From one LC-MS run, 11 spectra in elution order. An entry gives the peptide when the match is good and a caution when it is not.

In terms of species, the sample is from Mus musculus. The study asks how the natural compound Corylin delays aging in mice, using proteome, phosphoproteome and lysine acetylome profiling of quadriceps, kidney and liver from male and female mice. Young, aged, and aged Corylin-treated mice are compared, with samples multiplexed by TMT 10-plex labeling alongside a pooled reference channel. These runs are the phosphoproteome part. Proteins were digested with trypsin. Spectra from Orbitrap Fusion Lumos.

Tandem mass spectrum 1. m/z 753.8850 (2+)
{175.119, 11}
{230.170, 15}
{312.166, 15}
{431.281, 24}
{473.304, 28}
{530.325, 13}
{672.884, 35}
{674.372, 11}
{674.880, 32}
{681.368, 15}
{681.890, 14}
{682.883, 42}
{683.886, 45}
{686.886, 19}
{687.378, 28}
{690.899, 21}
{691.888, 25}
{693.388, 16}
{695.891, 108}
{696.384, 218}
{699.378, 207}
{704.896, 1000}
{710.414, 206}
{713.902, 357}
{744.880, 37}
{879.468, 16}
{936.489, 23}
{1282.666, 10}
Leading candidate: [TMT6plex]-SRGPT[Phospho]PTATGPR
Reliability: 90%
Alternatives: none close
Mods: a TMT 6/10/11-plex tag on the N-terminus and phosphorylation on T5
Fragment annotation:
- 175.119: y1
- 230.170: cleaved tag
- 312.166: y3-17
- 473.304: b2
- 530.325: b3
- 681.368: y7-18
- 699.378: y7
- 704.896: precursor-98^2
- 710.414: b5-98
- 744.880: precursor-18^2
- 879.468: y9-98
- 936.489: y10-98

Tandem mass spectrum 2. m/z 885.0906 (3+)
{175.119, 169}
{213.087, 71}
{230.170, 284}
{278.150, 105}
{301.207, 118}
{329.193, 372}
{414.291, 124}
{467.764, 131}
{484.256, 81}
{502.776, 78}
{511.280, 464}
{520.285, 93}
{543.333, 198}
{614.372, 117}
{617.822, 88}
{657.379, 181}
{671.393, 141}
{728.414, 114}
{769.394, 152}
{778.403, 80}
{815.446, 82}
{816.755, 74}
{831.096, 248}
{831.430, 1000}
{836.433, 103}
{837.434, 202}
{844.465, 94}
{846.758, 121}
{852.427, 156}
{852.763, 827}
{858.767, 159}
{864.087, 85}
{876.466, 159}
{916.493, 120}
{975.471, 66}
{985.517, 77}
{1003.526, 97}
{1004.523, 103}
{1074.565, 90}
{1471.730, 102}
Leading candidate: [TMT6plex]-ALEAGGSTSAM[Oxidation]TPDSPPT[Phospho]PTQRR
Reliability: 95%
Alternatives: none close
Mods: a TMT 6/10/11-plex tag on the N-terminus, oxidation on M11 and phosphorylation on T18
Fragment annotation:
- 175.119: y1
- 230.170: cleaved tag
- 301.207: b1
- 329.193: y5^2
- 414.291: b2
- 467.764: y8-98^2
- 511.280: y9-98^2
- 543.333: b3
- 614.372: b4
- 657.379: y5
- 671.393: b5
- 728.414: b6
- 815.446: b7
- 852.427: precursor-98^3
- 916.493: b8
- 985.517: b9-18
- 1003.526: b9
- 1004.523: b9 iso1
- 1074.565: b10

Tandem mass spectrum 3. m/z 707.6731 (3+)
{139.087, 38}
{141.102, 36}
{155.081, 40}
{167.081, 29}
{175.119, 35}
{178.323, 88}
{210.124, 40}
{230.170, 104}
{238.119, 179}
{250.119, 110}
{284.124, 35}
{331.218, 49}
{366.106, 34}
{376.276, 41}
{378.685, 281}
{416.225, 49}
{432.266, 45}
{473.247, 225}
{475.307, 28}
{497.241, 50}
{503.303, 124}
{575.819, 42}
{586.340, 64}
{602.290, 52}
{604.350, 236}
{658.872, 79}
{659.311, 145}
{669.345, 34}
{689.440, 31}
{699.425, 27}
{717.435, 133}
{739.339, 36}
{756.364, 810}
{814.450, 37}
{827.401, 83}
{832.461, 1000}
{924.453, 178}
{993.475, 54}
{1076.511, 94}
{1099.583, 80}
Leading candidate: [TMT6plex]-TTATLDPTS[Phospho]PAPGEGPSGR
Reliability: 98%
Alternatives: none close
Mods: a TMT 6/10/11-plex tag on the N-terminus and phosphorylation on S9
Fragment annotation:
- 155.081: int PG
- 175.119: y1
- 230.170: cleaved tag
- 284.124: int PGE
- 331.218: b1
- 366.106: int PTS[Phospho]
- 378.685: y8^2
- 416.225: y4
- 432.266: b2
- 473.247: y5
- 475.307: a3
- 497.241: y11-98^2
- 503.303: b3
- 586.340: b4-18
- 602.290: y6
- 604.350: b4
- 659.311: y7
- 689.440: a5
- 699.425: b5-18
- 717.435: b5
- 739.339: y8-17
- 756.364: y8
- 814.450: b6-18
- 827.401: y9
- 832.461: b6
- 924.453: y10
- 993.475: y11-98
- 1099.583: b9-98

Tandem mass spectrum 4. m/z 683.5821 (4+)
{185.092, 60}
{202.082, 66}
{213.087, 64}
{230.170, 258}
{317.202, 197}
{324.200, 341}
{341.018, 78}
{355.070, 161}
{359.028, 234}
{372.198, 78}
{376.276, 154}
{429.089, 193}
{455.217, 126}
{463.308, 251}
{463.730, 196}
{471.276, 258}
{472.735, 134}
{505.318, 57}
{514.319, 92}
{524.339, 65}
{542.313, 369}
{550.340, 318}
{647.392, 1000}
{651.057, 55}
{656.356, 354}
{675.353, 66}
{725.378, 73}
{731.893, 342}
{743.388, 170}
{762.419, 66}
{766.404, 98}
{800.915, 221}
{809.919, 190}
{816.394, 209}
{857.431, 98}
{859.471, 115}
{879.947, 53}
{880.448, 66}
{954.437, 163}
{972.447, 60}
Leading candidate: [TMT6plex]-SPGANSNSASS[Phospho]PK[TMT6plex]C[Methylthio]PDPSSK[TMT6plex]
Reliability: 95%
Alternatives: none close
Mods: a TMT 6/10/11-plex tag on the N-terminus, phosphorylation on S11, a TMT 6/10/11-plex tag on K13, methylthio (MMTS) blocking on C14 and a TMT 6/10/11-plex tag on K20
Fragment annotation:
- 185.092: int PS
- 202.082: int NS
- 213.087: int PD
- 230.170: cleaved tag
- 317.202: b1
- 324.200: y4^2
- 376.276: y1
- 463.308: y2
- 471.276: b3
- 514.319: a4
- 542.313: b4
- 550.340: y3
- 647.392: y4
- 656.356: b5
- 725.378: b6-18
- 731.893: y9^2
- 743.388: b6
- 762.419: y5
- 766.404: y10-98^2
- 809.919: y11-98^2
- 816.394: int PK[TMT6plex]C[Methylthio]PD
- 857.431: b7
- 859.471: y6

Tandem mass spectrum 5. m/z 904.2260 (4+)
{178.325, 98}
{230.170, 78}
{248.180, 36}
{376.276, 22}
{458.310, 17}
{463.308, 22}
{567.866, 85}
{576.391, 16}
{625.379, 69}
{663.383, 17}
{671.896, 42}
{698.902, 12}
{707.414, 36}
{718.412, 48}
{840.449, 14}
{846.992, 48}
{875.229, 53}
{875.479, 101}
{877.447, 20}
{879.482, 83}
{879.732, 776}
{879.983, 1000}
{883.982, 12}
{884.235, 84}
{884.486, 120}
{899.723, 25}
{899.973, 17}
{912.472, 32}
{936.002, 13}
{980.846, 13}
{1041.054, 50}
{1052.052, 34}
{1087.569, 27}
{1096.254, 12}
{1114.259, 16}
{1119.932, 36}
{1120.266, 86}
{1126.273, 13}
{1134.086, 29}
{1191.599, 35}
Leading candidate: [TMT6plex]-K[TMT6plex]TARPNSEAPLS[Phospho]GSEDADDSNK[TMT6plex]LSK[TMT6plex]
Reliability: 85%
Alternatives: none close
Mods: a TMT 6/10/11-plex tag on the N-terminus, a TMT 6/10/11-plex tag on K1, phosphorylation on S12, a TMT 6/10/11-plex tag on K22 and a TMT 6/10/11-plex tag on K25
Fragment annotation:
- 230.170: cleaved tag
- 376.276: y1
- 458.310: b4^2
- 463.308: y2
- 567.866: y6^2
- 576.391: y3
- 625.379: y7^2
- 663.383: b8-17^2
- 671.896: b8^2
- 698.902: b9-17^2
- 707.414: b9^2
- 718.412: y9^2
- 840.449: y11^2
- 846.992: b12-98^2
- 879.732: precursor-98^4
- 879.983: precursor-98^4 iso1
- 899.723: precursor-18^4
- 899.973: precursor-17^4
- 912.472: y13^2
- 1041.054: b16-98^2
- 1052.052: y16-98^2
- 1087.569: y17-98^2
- 1134.086: b18-98^2
- 1191.599: b19-98^2

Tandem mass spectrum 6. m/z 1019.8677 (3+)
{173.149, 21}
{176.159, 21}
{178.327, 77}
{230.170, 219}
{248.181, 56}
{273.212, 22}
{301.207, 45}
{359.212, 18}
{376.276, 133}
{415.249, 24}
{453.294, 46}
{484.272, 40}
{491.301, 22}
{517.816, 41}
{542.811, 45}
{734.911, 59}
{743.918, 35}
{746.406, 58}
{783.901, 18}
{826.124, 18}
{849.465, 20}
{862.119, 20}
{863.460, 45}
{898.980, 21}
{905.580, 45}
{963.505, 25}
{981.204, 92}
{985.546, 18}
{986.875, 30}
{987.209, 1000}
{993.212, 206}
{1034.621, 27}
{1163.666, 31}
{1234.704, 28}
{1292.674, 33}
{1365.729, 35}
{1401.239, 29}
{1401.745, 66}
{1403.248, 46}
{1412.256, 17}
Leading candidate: [TMT6plex]-ANS[Phospho]NK[TMT6plex]ELGVDQEAEEGK[TMT6plex]DK[TMT6plex]
Reliability: 99%
Alternatives: none close
Mods: a TMT 6/10/11-plex tag on the N-terminus, phosphorylation on S3, a TMT 6/10/11-plex tag on K5, a TMT 6/10/11-plex tag on K17 and a TMT 6/10/11-plex tag on K19
Fragment annotation:
- 230.170: cleaved tag
- 273.212: a1
- 301.207: b1
- 376.276: y1
- 415.249: b2
- 453.294: y4^2
- 484.272: b3-98
- 491.301: y2
- 517.816: y5^2
- 542.811: b6-98^2
- 734.911: b10-98^2
- 746.406: y9^2
- 783.901: b10^2
- 826.124: y16^3
- 863.460: b12-98^2
- 898.980: b13-98^2
- 905.580: y4
- 963.505: b14-98^2
- 987.209: precursor-98^3
- 1034.621: y5
- 1163.666: y6
- 1234.704: y7
- 1292.674: b18-98^2

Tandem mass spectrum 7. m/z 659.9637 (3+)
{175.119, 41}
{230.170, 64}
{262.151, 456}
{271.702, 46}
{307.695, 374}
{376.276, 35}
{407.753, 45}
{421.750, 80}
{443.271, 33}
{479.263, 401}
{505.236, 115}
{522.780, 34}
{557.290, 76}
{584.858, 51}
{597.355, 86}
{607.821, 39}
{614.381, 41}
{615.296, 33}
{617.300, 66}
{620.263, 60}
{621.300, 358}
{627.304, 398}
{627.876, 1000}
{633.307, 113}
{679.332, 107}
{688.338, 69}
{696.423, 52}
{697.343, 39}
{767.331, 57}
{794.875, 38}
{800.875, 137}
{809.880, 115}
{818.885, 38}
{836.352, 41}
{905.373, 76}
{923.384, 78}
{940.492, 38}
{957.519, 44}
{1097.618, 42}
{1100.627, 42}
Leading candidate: [TMT6plex]-RLDVEDSS[Phospho]FDQDSR
Reliability: 95%
Alternatives: none close
Mods: a TMT 6/10/11-plex tag on the N-terminus and phosphorylation on S8
Fragment annotation:
- 175.119: y1
- 230.170: cleaved tag
- 262.151: y2
- 307.695: b3^2
- 421.750: b5^2
- 479.263: b6^2
- 505.236: y4
- 522.780: b7^2
- 557.290: b8-98^2
- 597.355: b3-17
- 614.381: b3
- 620.263: y5
- 627.304: precursor-98^3
- 688.338: b10-98^2
- 696.423: b4-17
- 767.331: y6
- 809.880: b12-98^2
- 836.352: y7-98
- 923.384: y8-98
- 940.492: b6-17
- 957.519: b6

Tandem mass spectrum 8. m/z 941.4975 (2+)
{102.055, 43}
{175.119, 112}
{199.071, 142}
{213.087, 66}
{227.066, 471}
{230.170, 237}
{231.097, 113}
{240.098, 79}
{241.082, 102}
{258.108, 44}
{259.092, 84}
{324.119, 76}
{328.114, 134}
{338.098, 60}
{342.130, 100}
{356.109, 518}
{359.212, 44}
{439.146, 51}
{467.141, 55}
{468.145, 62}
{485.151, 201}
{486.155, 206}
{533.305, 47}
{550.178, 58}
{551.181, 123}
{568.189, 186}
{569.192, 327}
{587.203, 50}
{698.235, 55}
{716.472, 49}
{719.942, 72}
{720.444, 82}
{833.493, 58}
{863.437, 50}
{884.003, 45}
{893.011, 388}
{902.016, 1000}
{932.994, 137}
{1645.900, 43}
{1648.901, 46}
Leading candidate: [TMT6plex]-EK[TMT6plex]YY[Phospho]GAVGSTLR
Reliability: 45%
Alternatives: [TMT6plex]-EK[TMT6plex]Y[Phospho]YGAVGSTLR (prob. 45%)
Fragment annotation (top candidate):
- 102.055: immonium E
- 175.119: y1
- 230.170: cleaved tag
- 359.212: b1
- 533.305: y5
- 716.472: b2
- 932.994: precursor-17^2

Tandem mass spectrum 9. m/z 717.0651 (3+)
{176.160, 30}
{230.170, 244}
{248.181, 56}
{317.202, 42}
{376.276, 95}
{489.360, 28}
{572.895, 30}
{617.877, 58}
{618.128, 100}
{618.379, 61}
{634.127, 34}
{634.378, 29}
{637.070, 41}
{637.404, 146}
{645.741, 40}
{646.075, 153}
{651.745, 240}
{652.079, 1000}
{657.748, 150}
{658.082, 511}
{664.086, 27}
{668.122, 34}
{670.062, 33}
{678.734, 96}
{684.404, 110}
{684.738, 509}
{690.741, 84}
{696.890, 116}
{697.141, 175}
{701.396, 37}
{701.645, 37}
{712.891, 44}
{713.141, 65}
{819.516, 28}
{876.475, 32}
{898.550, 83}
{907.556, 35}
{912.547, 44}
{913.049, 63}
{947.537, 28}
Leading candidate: [TMT6plex]-SPS[Phospho]RTS[Phospho]LK[TMT6plex]NALK[TMT6plex]
Reliability: 40%
Alternatives: [TMT6plex]-SPSRT[Phospho]S[Phospho]LK[TMT6plex]NALK[TMT6plex] (prob. 20%); [TMT6plex]-SPS[Phospho]RT[Phospho]SLK[TMT6plex]NALK[TMT6plex] (prob. 20%)
Fragment annotation (top candidate):
- 230.170: cleaved tag
- 317.202: b1
- 376.276: y1
- 489.360: y2
- 572.895: y6^2
- 684.404: precursor-98^3

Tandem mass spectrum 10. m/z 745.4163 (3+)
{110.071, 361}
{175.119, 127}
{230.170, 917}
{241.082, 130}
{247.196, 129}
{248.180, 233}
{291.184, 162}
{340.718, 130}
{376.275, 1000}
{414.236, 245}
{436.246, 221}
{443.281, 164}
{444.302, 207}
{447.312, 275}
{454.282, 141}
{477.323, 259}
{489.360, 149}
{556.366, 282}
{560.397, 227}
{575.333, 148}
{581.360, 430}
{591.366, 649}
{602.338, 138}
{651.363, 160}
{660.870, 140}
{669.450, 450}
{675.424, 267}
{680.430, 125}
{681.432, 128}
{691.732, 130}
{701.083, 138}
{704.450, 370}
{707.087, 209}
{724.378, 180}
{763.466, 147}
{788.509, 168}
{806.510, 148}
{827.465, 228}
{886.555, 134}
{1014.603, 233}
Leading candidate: [TMT6plex]-VQLLHSQNTS[Phospho]LINTK[TMT6plex]
Reliability: 90%
Alternatives: [TMT6plex]-VQLLHSQNT[Phospho]SLINTK[TMT6plex] (prob. 10%)
Mods: a TMT 6/10/11-plex tag on the N-terminus, phosphorylation on S10 and a TMT 6/10/11-plex tag on K15
Fragment annotation (top candidate):
- 110.071: immonium H
- 230.170: cleaved tag
- 376.275: y1
- 454.282: b6^2
- 477.323: y2
- 575.333: b8^2
- 591.366: y3
- 704.450: y4
- 886.555: y6-98

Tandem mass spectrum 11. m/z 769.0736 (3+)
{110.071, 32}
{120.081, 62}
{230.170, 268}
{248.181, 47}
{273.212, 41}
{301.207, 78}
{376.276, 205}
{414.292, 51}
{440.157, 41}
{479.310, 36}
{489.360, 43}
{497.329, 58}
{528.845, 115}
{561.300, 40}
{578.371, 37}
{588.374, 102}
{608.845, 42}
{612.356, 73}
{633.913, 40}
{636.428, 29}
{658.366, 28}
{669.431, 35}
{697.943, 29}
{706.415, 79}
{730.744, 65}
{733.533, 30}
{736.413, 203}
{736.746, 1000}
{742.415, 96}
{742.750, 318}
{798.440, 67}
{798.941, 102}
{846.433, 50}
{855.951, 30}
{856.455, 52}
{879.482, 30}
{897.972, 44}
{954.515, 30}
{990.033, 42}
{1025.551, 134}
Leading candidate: [TMT6plex]-AIT[Phospho]DAAM[Oxidation]MAEELK[TMT6plex]K[TMT6plex]
Reliability: 55%
Alternatives: [TMT6plex]-AIT[Phospho]DAAMM[Oxidation]AEELK[TMT6plex]K[TMT6plex] (prob. 45%)
Fragment annotation (top candidate):
- 230.170: cleaved tag
- 273.212: a1
- 301.207: b1
- 376.276: y1
- 414.292: b2
- 497.329: b3-98
- 588.374: y6^2
- 612.356: b4-98
- 733.533: y2
- 736.413: precursor-98^3